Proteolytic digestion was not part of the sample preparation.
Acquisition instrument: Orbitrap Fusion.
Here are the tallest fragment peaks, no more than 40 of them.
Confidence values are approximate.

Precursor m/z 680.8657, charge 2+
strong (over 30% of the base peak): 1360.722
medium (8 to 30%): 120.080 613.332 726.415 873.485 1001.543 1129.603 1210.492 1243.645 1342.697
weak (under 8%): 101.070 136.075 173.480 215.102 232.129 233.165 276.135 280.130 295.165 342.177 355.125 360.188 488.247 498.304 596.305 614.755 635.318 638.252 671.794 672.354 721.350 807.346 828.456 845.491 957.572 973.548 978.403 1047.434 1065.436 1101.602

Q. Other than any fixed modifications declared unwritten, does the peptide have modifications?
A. No, nothing to report.

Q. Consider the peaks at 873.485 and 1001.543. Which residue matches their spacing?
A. Delta = 128.058; match: glutamine (Q) (residue mass 128.059).

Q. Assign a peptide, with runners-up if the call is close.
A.
1. RLVEDIFQQNV (high, 99%)

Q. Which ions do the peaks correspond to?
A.
| m/z | ion |
|---|---|
| 101.070 | Imm-Q |
| 120.080 | Imm-F |
| 215.102 | y2-NH3 |
| 232.129 | y2 |
| 276.135 | internal FQ |
| 342.177 | y3-H2O |
| 360.188 | y3 |
| 488.247 | y4 |
| 498.304 | b4 |
| 596.305 | b5-NH3 |
| 613.332 | b5 |
| 635.318 | y5 |
| 672.354 | precursor-NH3^2 |
| 726.415 | b6 |
| 845.491 | a7 |
| 873.485 | b7 |
| 973.548 | a8 |
| 1001.543 | b8 |
| 1101.602 | a9 |
| 1129.603 | b9 |
| 1243.645 | b10 |
| 1360.722 | precursor |